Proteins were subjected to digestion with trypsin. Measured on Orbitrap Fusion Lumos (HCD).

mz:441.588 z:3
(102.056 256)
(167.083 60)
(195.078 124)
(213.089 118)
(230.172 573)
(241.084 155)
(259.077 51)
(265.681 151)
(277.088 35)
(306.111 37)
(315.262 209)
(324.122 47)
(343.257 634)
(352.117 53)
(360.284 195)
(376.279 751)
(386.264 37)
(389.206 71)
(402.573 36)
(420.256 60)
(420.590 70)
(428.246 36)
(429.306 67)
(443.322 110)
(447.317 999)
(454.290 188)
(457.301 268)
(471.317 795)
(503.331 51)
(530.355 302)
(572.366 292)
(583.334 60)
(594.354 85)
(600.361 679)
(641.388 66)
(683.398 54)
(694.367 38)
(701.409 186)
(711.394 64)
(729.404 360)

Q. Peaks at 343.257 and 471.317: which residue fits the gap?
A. Delta = 128.060; match: glutamine (Q) (residue mass 128.059).

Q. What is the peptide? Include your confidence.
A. (tmt)-LQEEM(ox)AK(tmt)
Confidence: very high

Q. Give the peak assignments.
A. 447.317 -> y2, 471.317 -> b2, 376.279 -> y1, 600.361 -> b3, 343.257 -> b1, 230.172 -> whole tag, 729.404 -> b4, 530.355 -> y3-CH4SO, 572.366 -> a3, 102.056 -> immonium E, 315.262 -> a1, 454.290 -> b2-NH3, 701.409 -> a4, 443.322 -> a2, 594.354 -> y3, 420.590 -> precursor-CH4SO+++ M+1, 429.306 -> y2-H2O, 711.394 -> b4-H2O, 583.334 -> b3-NH3, 420.256 -> precursor-CH4SO+++, 259.077 -> int(EM(ox)-H2O), 277.088 -> int(EM(ox))

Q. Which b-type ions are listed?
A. b1, b2, b3 and b4.

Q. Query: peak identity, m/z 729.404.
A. The ion b4 gives the peak at m/z 729.404; it corresponds to the first 4 residues (LQEE), charge 1+.